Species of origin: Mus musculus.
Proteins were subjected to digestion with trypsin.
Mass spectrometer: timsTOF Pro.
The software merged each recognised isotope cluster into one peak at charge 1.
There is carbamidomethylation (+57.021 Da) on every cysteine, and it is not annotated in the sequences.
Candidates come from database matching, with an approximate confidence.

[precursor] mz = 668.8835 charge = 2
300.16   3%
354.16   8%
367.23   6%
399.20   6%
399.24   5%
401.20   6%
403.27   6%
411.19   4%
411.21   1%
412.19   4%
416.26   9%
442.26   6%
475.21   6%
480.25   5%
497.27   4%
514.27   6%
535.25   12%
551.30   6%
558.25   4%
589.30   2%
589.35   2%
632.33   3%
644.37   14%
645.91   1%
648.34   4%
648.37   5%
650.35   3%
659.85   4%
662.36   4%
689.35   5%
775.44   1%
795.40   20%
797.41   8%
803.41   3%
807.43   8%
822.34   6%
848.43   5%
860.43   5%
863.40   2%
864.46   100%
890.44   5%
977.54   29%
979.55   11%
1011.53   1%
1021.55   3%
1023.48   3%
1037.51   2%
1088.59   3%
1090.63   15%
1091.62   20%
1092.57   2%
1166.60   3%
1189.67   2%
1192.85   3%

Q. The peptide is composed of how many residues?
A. Its length is 11 residues.

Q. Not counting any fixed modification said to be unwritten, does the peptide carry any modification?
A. Modifications to report: none.

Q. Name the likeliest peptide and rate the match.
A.
* FVLLGYLDQLR 99%

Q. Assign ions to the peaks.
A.
| m/z | ion |
|---|---|
| 416.26 | y3 +QLR |
| 644.37 | y5 +LD |
| 807.43 | y6 +Y |
| 864.46 | y7 +G |
| 977.54 | y8 +L |
| 1090.63 | y9 +L |
| 1189.67 | y10 +V |
| 399.24 | y3-NH3 |
| 514.27 | y4-NH3 |

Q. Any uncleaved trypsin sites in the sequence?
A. None present.

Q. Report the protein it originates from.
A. DnaJ homolog subfamily C member 16 (Dnajc16, Q80TN4), residues 474 to 484.

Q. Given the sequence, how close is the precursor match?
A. The m/z should be 668.8848 in theory, so the error is -2.0 ppm.

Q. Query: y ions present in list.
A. y3, y5, y6, y7, y8, y9 and y10.